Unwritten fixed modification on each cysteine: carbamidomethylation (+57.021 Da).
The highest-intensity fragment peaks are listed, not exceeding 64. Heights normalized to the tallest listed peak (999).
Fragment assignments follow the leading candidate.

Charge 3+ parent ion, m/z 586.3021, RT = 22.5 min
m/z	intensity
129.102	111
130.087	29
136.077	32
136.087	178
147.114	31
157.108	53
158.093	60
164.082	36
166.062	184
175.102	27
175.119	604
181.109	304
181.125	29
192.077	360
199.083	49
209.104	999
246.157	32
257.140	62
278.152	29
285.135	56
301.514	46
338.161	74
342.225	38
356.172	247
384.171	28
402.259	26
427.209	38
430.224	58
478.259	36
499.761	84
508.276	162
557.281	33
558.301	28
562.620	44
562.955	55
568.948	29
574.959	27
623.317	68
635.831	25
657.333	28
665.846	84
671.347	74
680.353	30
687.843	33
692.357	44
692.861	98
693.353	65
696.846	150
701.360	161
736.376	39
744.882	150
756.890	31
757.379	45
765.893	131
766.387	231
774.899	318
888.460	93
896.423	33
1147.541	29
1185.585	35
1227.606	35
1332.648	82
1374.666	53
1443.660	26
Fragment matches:
175.119 → y1 +R
402.259 → y3 +AR
508.276 → y8++
665.846 → y11++ +SLD
701.360 → y12++ +A
774.899 → y13++ +F
562.620 → y14+++ +H
209.104 → b2 +AH
356.172 → b3 +F
427.209 → b4 +A
157.108 → y1-H2O
158.093 → y1-NH3
499.761 → y8-NH3++
557.281 → y9-NH3++
657.333 → y11-NH3++
692.357 → y12-H2O++
765.893 → y13-H2O++
766.387 → y13-NH3++
338.161 → b3-H2O
181.109 → a2
257.140 → internal HF-CO
285.135 → internal HF
562.955 → y14+++ 13C
Ranking:
* AHFASLDAQREEARR (0.90)
Mods: none | Chemical formula: C73H117N27O24 | Calculated mass: 1755.8765 Da | Precursor mass error: +4.5 ppm | Bonds covered: 7 of 14 | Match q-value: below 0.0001 | Residues the ladder does not order: S5-D7, A8-E12, A13-R14

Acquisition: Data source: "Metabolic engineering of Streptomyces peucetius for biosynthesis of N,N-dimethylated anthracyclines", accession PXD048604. The biological source of the sample is Streptomyces peucetius subsp. caesius. Digestion of the proteins employed trypsin. How were the spectra acquired? On Q Exactive HF, using HCD.